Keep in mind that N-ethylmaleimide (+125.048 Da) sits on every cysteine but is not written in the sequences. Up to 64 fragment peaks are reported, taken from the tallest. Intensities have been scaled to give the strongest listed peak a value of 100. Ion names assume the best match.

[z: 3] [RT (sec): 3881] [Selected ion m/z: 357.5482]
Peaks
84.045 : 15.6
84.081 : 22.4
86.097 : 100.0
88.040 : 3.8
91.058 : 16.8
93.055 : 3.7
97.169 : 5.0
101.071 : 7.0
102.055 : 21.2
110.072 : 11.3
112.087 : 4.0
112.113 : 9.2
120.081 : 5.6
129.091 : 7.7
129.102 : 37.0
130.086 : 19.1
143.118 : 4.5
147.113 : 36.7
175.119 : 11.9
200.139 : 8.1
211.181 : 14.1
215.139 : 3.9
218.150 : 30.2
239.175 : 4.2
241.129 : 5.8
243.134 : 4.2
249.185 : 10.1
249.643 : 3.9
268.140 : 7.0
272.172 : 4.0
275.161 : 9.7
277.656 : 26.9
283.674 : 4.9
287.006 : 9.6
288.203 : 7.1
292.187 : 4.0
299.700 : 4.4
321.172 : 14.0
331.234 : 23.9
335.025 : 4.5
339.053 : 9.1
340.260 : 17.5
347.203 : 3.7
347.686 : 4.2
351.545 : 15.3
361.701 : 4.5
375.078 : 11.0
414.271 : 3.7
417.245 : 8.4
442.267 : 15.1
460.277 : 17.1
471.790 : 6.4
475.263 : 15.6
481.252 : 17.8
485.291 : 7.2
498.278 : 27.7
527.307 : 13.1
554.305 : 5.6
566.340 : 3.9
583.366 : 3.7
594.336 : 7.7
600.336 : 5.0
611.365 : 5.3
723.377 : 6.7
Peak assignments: 147.113 = y1 | 218.150 = y2 | 331.234 = y3 | 460.277 = y4 | 471.790 = y8 2+ | 498.278 = b4 | 249.643 = b4 2+ | 611.365 = b5 | 129.102 = y1-H2O | 130.086 = y1-NH3 | 200.139 = y2-H2O | 442.267 = y4-H2O | 268.140 = b2-NH3 | 481.252 = b4-NH3 | 241.129 = b4-NH3 2+ | 594.336 = b5-NH3 | 723.377 = b6-NH3 | 361.701 = b6-H2O 2+ | 101.071 = a1 | 583.366 = a5 | 351.545 = parent-H2O 3+ | 215.139 = internal-IE-CO | 243.134 = internal-IE | 84.045 = imm E-H2O | 84.081 = imm K-NH3 | 86.097 = imm L/I | 102.055 = imm E | 112.087 = imm R-NH3
Top hit: QRVNIEIAK [99%]
Modified residues: none
Formula: C46H83N15O14
Monoisotopic mass: 1069.6244 Da
Matched intensity: 61%
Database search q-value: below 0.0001
Species: Drosophila melanogaster
Neutral mass: 1069.623 Da

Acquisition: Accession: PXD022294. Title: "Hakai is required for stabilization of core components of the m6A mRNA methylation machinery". The sample was taken from Drosophila melanogaster. Conditions of this sample: strain: S2R+; material: cells; genotype: control knockdown (lacZ dsRNA). Cleaved with trypsin. Instrument: Q Exactive Plus; fragmentation: HCD.